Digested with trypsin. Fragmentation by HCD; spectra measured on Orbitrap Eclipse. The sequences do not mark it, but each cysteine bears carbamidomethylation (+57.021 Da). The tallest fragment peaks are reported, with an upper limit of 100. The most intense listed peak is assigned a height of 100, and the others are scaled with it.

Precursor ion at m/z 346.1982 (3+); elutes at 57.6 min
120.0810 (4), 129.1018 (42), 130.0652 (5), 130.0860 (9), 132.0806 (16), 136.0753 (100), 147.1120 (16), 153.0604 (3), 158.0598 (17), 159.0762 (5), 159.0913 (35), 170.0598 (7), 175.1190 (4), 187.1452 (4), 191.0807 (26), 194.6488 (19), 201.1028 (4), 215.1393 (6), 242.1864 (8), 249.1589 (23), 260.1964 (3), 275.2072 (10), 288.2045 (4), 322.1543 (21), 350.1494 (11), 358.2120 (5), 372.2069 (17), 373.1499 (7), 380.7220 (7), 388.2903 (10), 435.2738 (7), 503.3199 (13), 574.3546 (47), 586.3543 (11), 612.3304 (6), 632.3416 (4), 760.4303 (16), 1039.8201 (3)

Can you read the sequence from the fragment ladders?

From precursor m/z 346.1982 and charge 3+, the neutral mass comes to 1035.573 Da.

y series, C-terminal residue first, counted from water plus a proton (19.018):
y1 147.1120: +128.0942 = K
y2 275.2072: +128.0952 = K
y3 388.2903: +113.0831 = L/I
y4 503.3199: +115.0296 = D
y5 574.3546: +71.0347 = A
y6 760.4303: +186.0757 = W
Final y -> MH+: 276.15 = a gap (could be L/I + Y, in either order)

Result: [276.15]WADLKK, incomplete where a mass is shown. I and L are not distinguished.

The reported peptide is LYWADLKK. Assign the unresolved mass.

Gap 276.15 -> LY (276.147)
Peptide mass: 1035.575 Da (calculated).

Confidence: confident, 99%
Marked peaks: {"y1-H2O": 129.10, "y1-NH3": 130.09, "immonium Y": 136.08, "y1": 147.11, "immonium W": 159.09, "y3++": 194.65, "LK internal": 242.19, "a2": 249.16, "y2": 275.21, "YW-CO internal": 322.15, "YW internal": 350.15, "y6-NH3++": 372.21, "WAD internal": 373.15, "y6++": 380.72, "y3": 388.29, "y4": 503.32, "y5": 574.35, "y6": 760.43}